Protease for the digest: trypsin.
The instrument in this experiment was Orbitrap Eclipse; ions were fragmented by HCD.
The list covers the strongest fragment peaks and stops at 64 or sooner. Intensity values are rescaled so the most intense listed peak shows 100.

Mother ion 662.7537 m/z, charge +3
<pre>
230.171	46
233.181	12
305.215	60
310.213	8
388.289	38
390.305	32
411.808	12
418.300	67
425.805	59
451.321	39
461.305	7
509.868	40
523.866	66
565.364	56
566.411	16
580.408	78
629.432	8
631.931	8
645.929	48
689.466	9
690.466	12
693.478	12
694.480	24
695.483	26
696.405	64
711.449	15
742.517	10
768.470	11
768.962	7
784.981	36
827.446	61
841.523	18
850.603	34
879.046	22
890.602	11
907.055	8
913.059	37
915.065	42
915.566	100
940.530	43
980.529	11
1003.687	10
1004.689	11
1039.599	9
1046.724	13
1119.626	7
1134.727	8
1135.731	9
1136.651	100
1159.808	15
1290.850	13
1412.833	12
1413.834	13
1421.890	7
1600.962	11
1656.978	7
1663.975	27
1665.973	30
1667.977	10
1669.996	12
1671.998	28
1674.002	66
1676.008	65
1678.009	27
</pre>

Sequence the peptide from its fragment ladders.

The precursor's neutral mass is 1985.239 Da, given m/z 662.7537 and charge 3+.

y ladder, starting at 19.018 for water plus a proton, read from the C-terminus:
y1 451.321: +432.303 = K(+304.21)
y2 565.364: +114.043 = N
y3 696.405: +131.041 = M
y4 827.446: +131.041 = M
y5 940.530: +113.084 = L/I
y6 1039.599: +99.069 = V
y7 1136.651: +97.052 = P
Subtracting the last y ion from MH+: 849.60 = possibly K(+304.21) + L/I, after taking off the terminal +304.21

b ladder from the N-terminus, baseline proton = 1.007:
b1 418.300: +417.293 = L/I with the terminal +304.21
b2 850.603: +432.303 = K(+304.21)
b4 1046.724: +196.121 = possibly P + V
b5 1159.808: +113.084 = L/I
b6 1290.850: +131.042 = M
b7 1421.890: +131.040 = M
Step from the last b ion to MH+ less water: 546.35 = possibly K(+304.21) + N

Answer: the peptide is [TMTpro]-IK[TMTpro]PVLMMNK[TMTpro], with calculated mass 1985.235 Da. The masses do not tell L from I, so that choice is not read from the ladders.

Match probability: 0.99
Matched peaks:
ion	m/z
intact tag	305.22
PVL internal	310.21
a1	390.31
b1	418.30
b2(2+)	425.81
y1	451.32
b4(2+)	523.87
y2	565.36
b5(2+)	580.41
K[TMTpro]PV internal	629.43
b6(2+)	645.93
y3	696.41
b7(2+)	711.45
K[TMTpro]PVL internal	742.52
b8(2+)	768.47
y8(2+)	784.98
y4	827.45
b2	850.60
y5	940.53
y6	1039.60
b4	1046.72
y7-17	1119.63
y7	1136.65
b5	1159.81
b6	1290.85
b7	1421.89